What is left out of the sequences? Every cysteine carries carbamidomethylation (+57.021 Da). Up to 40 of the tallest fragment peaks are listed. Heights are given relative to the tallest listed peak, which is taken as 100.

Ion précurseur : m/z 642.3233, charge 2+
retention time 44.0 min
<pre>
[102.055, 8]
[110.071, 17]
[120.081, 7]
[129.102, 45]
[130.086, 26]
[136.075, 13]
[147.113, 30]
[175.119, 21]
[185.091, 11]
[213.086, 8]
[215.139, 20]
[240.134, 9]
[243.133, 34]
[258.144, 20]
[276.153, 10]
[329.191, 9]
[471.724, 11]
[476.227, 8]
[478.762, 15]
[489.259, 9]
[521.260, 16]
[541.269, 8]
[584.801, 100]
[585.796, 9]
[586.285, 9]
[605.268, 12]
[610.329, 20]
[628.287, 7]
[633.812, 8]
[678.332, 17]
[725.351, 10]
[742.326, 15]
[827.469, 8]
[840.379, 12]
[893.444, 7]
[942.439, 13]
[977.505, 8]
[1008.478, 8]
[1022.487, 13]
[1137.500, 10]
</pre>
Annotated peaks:
ion	m/z
y1 +R	175.119
y3 +PG	329.191
y4 +M(ox)	476.227
y5 +E	605.268
y6 +H	742.326
y8 +SL	942.439
y8^2+	471.724
y9^2+ +V	521.260
b2 +LE	243.133
y5-CH4SO	541.269
y6-CH4SO	678.332
y9-CH4SO	977.505
y9-CH4SO^2+	489.259
a2	215.139
precursor-NH3^2+	633.812
immonium E	102.055
immonium H	110.071
Likeliest peptide: LEVSLHEM(ox)PGR
Conf.: 99%
Also possible: nothing close
Modified residues: oxidation on M8
Molecular formula: C54H90N16O18S
Monoisotopic mass: 1282.6340 Da
Mass error: -1.5 ppm
Bond coverage: 7 of 10
Protein: Trafficking protein particle complex subunit 8 (Mp_6g07480, A0AAF6BPJ2)
Observed mass: 1282.632 Da

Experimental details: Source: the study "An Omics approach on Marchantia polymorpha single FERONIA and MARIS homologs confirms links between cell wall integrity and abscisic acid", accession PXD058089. Species of origin: Marchantia polymorpha. The sample: run type: fraction series; material: thallus with rhizoids; pooled conditions: Tak-1, Tak-2, Mpfer-1, Mpmri-1; extract: strong cation exchange fractionation; fraction: SCX fraction 8. The digestion used trypsin. Fragmentation: HCD; instrument: Q Exactive Plus.